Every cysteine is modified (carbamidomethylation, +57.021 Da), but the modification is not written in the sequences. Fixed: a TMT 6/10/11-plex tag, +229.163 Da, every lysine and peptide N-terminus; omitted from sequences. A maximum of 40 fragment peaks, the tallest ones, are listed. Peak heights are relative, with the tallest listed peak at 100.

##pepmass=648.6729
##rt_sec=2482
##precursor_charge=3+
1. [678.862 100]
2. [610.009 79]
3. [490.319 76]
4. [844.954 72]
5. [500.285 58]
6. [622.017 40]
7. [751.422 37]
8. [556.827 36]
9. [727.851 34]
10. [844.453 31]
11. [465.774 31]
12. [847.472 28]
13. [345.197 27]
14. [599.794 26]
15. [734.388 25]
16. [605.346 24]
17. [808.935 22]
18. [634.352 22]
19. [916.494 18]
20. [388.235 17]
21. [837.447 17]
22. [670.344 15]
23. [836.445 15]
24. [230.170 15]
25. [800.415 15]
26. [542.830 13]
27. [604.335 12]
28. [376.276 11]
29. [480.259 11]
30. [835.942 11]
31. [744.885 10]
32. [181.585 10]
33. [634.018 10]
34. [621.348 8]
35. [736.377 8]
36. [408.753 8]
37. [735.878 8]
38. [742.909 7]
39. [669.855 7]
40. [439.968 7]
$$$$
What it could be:
* DNKNS[Phospho]IEDNK, 0.99
Chemical formula: C70[13C]12H138N18[15N]3O30P; Matched intensity: 55%; Bond coverage: 8 of 9; Source protein: AP2 domain transcription factor AP2-O5, putative (PF3D7_1449500, Q8IKY0); Residues: 6-15; Protein's organism: Plasmodium falciparum; Stretches of unproven order: N2-K3
Peak labels:
376.276 → y1+
490.319 → y2+
605.346 → y3+
734.388 → y4+
847.472 → y5+
800.415 → y9++
345.197 → b1+
408.753 → b3++
465.774 → b4++
727.851 → b8++
916.494 → y6-H3PO4+
751.422 → y9-H3PO4++
500.285 → b5-H3PO4++
556.827 → b6-H3PO4++
621.348 → b7-H3PO4++
678.862 → b8-H3PO4++
735.878 → b9-H3PO4++
230.170 → tag ion
736.377 → b9-H3PO4++ M+1

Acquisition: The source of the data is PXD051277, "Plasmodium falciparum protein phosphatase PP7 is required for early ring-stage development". Organism(s): Plasmodium falciparum 3D7. Sample details: strain: 3D7 DiCre PP7-HA:loxP; material: schizonts (saponin-lysed parasite pellet); medium: RPMI 1640 with Albumax II in human erythrocytes; extract: SMOAC phosphopeptide enrichment, basic reversed-phase fractionation; tmt channels: vehicle (DMSO) vs rapamycin-induced PP7 disruption, 5 each; fraction: fraction 4. enzyme=trypsin. How were the spectra acquired? On Orbitrap Eclipse, using CID.